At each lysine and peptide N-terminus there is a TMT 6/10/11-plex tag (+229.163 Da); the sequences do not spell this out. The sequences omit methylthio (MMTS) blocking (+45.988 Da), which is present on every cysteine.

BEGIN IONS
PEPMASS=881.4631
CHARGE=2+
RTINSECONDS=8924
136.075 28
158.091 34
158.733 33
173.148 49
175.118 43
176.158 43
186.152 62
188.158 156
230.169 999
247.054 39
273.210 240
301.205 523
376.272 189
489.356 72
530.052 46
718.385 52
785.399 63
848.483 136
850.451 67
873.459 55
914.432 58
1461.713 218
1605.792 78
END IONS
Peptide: APSGNEEPCLLK
Match confidence: 0.90
Mods: only the fixed ones
Calculated mass: 1760.9207 Da
Precursor error: -5.1 ppm
Share of listed intensity explained: 77%
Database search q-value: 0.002
Neutral mass: 1760.912 Da
What each peak is: y1+ at 376.272, y2+ at 489.356, y5+ at 848.483, y11+ at 1461.713, b1+ at 301.205, b6+ at 785.399, b7+ at 914.432, a1+ at 273.210, internal PC at 247.054, cleaved tag at 230.169

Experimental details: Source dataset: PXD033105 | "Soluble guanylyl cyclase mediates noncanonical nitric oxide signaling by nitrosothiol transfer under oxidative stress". The study covers Mus musculus and Rattus norvegicus. Proteins were subjected to digestion with trypsin. For these measurements the instrument was Q Exactive HF.